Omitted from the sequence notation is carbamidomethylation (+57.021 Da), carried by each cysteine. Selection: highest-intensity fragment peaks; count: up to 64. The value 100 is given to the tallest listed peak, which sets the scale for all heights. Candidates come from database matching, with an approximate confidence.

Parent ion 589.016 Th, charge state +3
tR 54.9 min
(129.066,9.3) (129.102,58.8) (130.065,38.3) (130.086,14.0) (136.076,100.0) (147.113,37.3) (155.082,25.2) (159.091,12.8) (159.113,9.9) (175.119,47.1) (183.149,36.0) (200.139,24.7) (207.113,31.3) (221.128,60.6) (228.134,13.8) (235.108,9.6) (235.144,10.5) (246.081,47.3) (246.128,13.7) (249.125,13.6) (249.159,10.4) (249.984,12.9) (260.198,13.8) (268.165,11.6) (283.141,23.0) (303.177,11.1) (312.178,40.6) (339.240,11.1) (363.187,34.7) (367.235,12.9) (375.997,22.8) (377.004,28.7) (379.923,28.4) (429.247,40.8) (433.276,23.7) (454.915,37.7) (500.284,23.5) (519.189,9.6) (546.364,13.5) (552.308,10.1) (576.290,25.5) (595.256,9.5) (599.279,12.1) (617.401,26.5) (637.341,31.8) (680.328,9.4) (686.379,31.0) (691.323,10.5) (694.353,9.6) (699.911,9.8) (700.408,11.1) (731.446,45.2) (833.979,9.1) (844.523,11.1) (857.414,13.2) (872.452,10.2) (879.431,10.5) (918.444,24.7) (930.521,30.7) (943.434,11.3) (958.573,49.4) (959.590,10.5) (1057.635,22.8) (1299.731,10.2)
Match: VGPLVNQVNINALASKK [very strong, 99%]
Modifications: none
Molecular formula: C78H137N23O23
Calculated mass: 1764.0258 Da
Matched intensity: 25%
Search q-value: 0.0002
Protein match: Complement factor B (CFB, P00751)
Location: 430-446
Neutral mass: 1764.026 Da
Cleavage: one end was not made by the enzyme
Residues whose order the peaks leave open: V1-L4, N6-Q7, A14-K16
Ions assigned:
m/z 147.113: y1+
m/z 433.276: y4+
m/z 546.364: y5+
m/z 617.401: y6+
m/z 731.446: y7+
m/z 844.523: y8+
m/z 958.573: y9+
m/z 1057.635: y10+
m/z 1299.731: y12+
m/z 699.911: y13++
m/z 367.235: b4+
m/z 130.086: y1-NH3+
m/z 129.102: a2+
m/z 339.240: a4+
m/z 268.165: internal GPL
m/z 700.408: y13++ isotope

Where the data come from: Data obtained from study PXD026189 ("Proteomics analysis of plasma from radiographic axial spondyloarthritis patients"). Organism of origin: Homo sapiens. Experimental condition: material: depleted plasma; treatment: adalimumab; clinical group: axial spondyloarthritis, non-responder. For digestion, trypsin was used. Instrument used: Q Exactive HF.